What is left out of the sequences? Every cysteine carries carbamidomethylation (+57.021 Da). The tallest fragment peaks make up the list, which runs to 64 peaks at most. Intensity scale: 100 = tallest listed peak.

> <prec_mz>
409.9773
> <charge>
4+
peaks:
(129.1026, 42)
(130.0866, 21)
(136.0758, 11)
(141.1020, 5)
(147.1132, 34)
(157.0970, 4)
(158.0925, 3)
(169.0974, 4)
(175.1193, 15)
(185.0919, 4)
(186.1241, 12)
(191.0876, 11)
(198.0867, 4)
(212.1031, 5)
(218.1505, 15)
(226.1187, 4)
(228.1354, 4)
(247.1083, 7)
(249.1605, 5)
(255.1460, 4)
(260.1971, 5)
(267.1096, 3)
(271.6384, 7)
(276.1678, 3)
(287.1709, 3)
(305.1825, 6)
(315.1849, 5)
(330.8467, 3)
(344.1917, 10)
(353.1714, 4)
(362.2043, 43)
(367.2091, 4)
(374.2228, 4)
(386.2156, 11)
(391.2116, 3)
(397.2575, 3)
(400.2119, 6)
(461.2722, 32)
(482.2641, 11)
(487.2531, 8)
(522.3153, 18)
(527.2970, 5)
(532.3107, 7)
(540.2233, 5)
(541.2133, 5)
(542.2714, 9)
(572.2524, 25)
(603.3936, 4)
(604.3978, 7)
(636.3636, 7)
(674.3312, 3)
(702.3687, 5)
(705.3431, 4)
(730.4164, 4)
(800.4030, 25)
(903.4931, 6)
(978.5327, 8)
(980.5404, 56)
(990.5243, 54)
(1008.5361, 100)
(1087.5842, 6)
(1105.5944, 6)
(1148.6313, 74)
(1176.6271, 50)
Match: RISRPHSSSPAVGSAK (99%)
Modifications: none; Calculated monoisotopic mass: 1635.8805 Da; Explained intensity: 68%; Cleavages seen: 8 of 15; Protein: Multifunctional 2-oxoglutarate metabolism enzyme (kgd, A0ABY3YYC2); Position in protein: 1250-1265; Precursor neutral mass: 1635.880 Da
Annotated peaks: 1008.5361 (b9), 1148.6313 (a11), 980.5404 (a9), 990.5243 (b9-H2O), 1176.6271 (b11), 362.2043 (y4), 129.1026 (y1-H2O), 147.1132 (y1), 461.2722 (y5), 130.0866 (y1-NH3), 218.1505 (y2), 344.1917 (y4-H2O), 532.3107 (y6), 903.4931 (b8-H2O), 1087.5842 (b10-H2O), 1105.5944 (b10), 305.1825 (y3), 315.1849 (y7^2+), 141.1020 (PA-CO internal), 157.0970 (VG internal), 374.2228 (b6^2+), 228.1354 (AVG internal), 169.0974 (PA internal), 185.0919 (SP internal), 730.4164 (b6-NH3), 287.1709 (y3-H2O)

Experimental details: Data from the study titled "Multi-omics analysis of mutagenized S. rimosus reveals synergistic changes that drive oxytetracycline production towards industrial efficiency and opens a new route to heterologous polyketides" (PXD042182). Sample species: Streptomyces rimosus subsp. rimosus. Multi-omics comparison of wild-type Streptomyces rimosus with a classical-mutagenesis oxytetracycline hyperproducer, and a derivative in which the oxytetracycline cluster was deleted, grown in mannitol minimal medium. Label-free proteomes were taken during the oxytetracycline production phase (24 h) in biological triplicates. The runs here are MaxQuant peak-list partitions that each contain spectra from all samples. Sample details: material: cells. The digest was prepared with trypsin. Instrument: Q Exactive HF. Processing: isotope clusters collapsed and converted to charge 1; other peaks left as measured.